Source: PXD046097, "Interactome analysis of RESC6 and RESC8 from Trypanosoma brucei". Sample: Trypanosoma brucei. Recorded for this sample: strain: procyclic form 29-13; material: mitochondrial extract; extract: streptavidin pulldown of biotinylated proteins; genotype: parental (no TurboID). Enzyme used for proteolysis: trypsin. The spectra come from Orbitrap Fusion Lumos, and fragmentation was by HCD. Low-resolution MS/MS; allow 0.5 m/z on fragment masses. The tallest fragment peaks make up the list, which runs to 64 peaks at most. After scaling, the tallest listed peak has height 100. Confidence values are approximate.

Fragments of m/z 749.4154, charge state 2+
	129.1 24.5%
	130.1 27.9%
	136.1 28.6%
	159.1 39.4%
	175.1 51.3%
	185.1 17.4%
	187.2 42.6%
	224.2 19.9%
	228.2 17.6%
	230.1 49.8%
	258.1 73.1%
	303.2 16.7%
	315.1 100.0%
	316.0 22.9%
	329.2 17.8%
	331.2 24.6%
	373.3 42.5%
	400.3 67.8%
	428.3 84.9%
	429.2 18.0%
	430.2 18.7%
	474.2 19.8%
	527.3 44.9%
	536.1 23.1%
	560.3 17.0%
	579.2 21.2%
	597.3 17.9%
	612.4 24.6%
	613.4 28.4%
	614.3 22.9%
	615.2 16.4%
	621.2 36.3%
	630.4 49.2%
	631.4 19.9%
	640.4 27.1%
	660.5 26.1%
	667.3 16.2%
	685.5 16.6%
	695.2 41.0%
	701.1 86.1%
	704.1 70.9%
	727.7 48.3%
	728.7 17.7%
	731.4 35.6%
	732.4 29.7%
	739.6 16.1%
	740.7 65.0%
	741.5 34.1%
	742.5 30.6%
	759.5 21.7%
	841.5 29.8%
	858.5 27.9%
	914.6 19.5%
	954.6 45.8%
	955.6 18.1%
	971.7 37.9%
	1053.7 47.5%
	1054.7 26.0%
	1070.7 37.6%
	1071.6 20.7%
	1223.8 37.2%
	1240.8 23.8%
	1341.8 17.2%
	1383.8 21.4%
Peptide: PC[Carbamidomethyl]GIVLVETRPTR, secure
Protein: Acetyl-CoA carboxylase, putative (Tb08.10K10.720, Q57YR7)
Residues: 1834-1846
Organism: Trypanosoma brucei
Observed mass: 1496.816 Da
Order not fixed by the main ion series: T9-R10, P11-T12
What each peak is: 175.1 [y1], 230.1 [a2], 258.1 [b2], 315.1 [b3], 373.3 [y3], 428.3 [b4], 429.2 [b4 isotope], 430.2 [y7++], 527.3 [b5], 536.1 [y9++], 613.4 [y5-NH3], 621.2 [y11++], 630.4 [y5], 631.4 [y5 isotope], 640.4 [b6], 701.1 [y12++], 740.7 [precursor-H2O++], 759.5 [y6], 841.5 [y7-NH3], 858.5 [y7], 971.7 [y8], 1070.7 [y9], 1071.6 [y9 isotope], 1240.8 [y11], 1383.8 [y12-NH3]